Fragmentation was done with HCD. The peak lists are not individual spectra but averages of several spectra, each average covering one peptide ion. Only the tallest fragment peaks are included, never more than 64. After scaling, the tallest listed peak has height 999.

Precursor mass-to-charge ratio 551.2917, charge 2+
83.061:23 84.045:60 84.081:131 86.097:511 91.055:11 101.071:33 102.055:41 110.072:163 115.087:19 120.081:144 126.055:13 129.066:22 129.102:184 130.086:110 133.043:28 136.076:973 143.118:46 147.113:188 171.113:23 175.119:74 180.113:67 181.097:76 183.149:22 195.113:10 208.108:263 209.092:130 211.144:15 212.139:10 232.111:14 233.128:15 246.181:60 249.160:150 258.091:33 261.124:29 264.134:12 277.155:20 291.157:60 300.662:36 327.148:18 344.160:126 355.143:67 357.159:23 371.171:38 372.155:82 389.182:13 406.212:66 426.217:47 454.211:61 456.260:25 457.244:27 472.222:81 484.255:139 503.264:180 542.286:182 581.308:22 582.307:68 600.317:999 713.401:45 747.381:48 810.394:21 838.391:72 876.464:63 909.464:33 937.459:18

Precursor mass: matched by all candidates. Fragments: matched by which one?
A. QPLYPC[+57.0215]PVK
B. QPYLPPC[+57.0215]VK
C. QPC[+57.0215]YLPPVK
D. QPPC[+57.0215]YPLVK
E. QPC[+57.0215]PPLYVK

B

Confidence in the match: 99%
Marked peaks: 147.113 is y1+ | 246.181 is y2+ | 406.212 is y3+ | 503.264 is y4+ | 600.317 is y5+ | 300.662 is y5++ | 713.401 is y6+ | 876.464 is y7+ | 389.182 is b3+ | 129.102 is y1-H2O+ | 130.086 is y1-NH3+ | 208.108 is b2-H2O+ | 209.092 is b2-NH3+ | 371.171 is b3-H2O+ | 372.155 is b3-NH3+ | 484.255 is b4-H2O+ | 581.308 is b5-H2O+ | 838.391 is b7-H2O+ | 937.459 is b8-H2O+ | 101.071 is a1+ | 542.286 is p-H2O++ | 183.149 is internal-LP-CO | 195.113 is internal-PP | 211.144 is internal-LP | 233.128 is internal-PY-CO | 249.160 is internal-YL-CO | 258.091 is internal-PC[+57.0215] | 261.124 is internal-PY | 277.155 is internal-YL | 355.143 is internal-PPC[+57.0215] | 357.159 is internal-PC[+57.0215]V | 454.211 is internal-PPC[+57.0215]V | 84.045 is imm Q-NH3 | 84.081 is imm K-NH3 | 86.097 is imm L/I | 133.043 is imm C(cam) | 136.076 is imm Y